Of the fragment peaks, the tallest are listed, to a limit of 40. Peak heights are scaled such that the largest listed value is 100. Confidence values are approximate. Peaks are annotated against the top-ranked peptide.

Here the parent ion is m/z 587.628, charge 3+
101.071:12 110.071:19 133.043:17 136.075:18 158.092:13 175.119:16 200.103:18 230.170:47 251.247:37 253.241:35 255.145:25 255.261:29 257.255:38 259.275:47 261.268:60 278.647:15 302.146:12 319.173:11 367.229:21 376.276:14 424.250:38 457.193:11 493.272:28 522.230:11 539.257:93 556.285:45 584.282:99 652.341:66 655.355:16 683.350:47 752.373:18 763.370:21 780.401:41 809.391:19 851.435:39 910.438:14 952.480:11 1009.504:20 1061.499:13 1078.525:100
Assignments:
175.119  y1 +R
319.173  y3 +SG
539.257  y5 +GY
652.341  y6 +L
780.401  y7 +Q
851.435  y8 +A
952.480  y9 +T
1009.504  y10 +G
1078.525  y11 +S[-18.0106]
367.229  b1 +[+229.1629]-H
424.250  b2 +G
584.282  b3 +C[+57.0215]
683.350  b4 +V
752.373  b5 +S[-18.0106]
809.391  b6 +G
910.438  b7 +T
158.092  y1-NH3
302.146  y3-NH3
522.230  y5-NH3
763.370  y7-NH3
1061.499  y11-NH3
556.285  a3
655.355  a4
200.103  int AQ
101.071  Imm-Q
110.071  Imm-H
133.043  Imm-C(cam)
136.075  Imm-Y
230.170  cleaved tag
Putative peptide: [+229.1629]-HGC[+57.0215]VS[-18.0106]GTAQLGYSGR
Certainty: good, 90%
Elemental formula: C71[13C]4H118N23[15N]O23S
Explained intensity: 73%
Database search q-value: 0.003
From protein: H-type lectin domain-containing protein (MGAL_10B088974, A0A8B6FPG5)
Protein positions: 157-171
Protein's organism: Mytilus galloprovincialis
Measured neutral mass: 1759.862 Da
Residues whose order the peaks leave open: G11-Y12, S13-G14

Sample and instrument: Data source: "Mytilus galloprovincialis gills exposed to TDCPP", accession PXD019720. The sample was taken from Mytilus galloprovincialis. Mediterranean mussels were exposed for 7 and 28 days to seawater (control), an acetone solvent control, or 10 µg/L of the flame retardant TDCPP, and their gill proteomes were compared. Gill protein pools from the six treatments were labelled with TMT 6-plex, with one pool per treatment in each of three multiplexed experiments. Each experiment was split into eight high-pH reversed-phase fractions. Recorded for this sample: run type: fraction series; material: gills; mixed conditions: control, solvent control (acetone) and TDCPP 10 µg/L at 7 and 28 days; extract: high pH reversed-phase peptide fraction; fraction: fraction 7. Enzyme used for proteolysis: trypsin. The instrument was LTQ Orbitrap Elite.